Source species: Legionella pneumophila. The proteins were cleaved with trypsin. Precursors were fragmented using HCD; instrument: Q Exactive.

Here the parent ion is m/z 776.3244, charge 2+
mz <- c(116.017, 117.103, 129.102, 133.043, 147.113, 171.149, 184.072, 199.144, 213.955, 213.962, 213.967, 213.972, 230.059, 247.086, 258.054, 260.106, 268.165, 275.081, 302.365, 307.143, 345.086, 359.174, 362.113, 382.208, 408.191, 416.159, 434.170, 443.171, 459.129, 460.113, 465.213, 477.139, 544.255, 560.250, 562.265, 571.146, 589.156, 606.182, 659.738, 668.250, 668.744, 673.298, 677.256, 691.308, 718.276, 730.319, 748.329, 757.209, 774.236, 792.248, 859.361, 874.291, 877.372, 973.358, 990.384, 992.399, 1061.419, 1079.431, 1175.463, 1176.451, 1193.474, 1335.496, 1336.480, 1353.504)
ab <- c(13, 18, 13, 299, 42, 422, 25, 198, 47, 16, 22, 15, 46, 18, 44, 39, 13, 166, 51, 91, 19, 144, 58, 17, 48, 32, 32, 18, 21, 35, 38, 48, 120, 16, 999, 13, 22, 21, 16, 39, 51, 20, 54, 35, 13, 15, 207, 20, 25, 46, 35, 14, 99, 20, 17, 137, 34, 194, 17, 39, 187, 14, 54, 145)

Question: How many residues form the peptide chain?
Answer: Residue count: 14.

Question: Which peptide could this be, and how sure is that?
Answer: VVC(+57.02)NSDEGEPGTC(+57.02)K (0.99)

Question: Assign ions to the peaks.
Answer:
- 129.10: y(1)-H2O
- 133.04: immonium C(cam)
- 147.11: y(1)
- 171.15: a(2)
- 199.14: b(2)
- 247.09: int. C(+57.02)N-CO
- 260.11: int. VC(+57.02)
- 275.08: int. C(+57.02)N
- 307.14: y(2)
- 359.17: b(3)
- 362.11: int. C(+57.02)NS
- 408.19: y(3)
- 416.16: int. PGTC(+57.02)
- 465.21: y(4)
- 477.14: int. C(+57.02)NSD
- 544.26: y(5)-H2O
- 560.25: b(5)
- 562.27: y(5)
- 668.25: y(12)-H2O²⁺
- 668.74: y(12)-NH3²⁺
- 673.30: y(6)-H2O
- 677.26: y(12)²⁺
- 691.31: y(6)
- 718.28: y(13)-NH3²⁺
- 730.32: y(7)-H2O
- 748.33: y(7)
- 859.36: y(8)-H2O
- 877.37: y(8)
- 973.36: b(9)-NH3
- 990.38: b(9)
- 992.40: y(9)
- 1061.42: y(10)-H2O
- 1079.43: y(10)
- 1175.46: y(11)-H2O
- 1176.45: y(11)-NH3
- 1193.47: y(11)
- 1335.50: y(12)-H2O
- 1336.48: y(12)-NH3
- 1353.50: y(12)

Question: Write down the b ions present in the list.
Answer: b2, b3, b5 and b9.

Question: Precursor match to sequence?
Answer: By calculation the m/z is 776.3243, which means an error of +0.1 ppm.

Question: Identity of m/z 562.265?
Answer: m/z 562.265 represents y(5), namely the last 5 residues (PGTCK), charge 1+.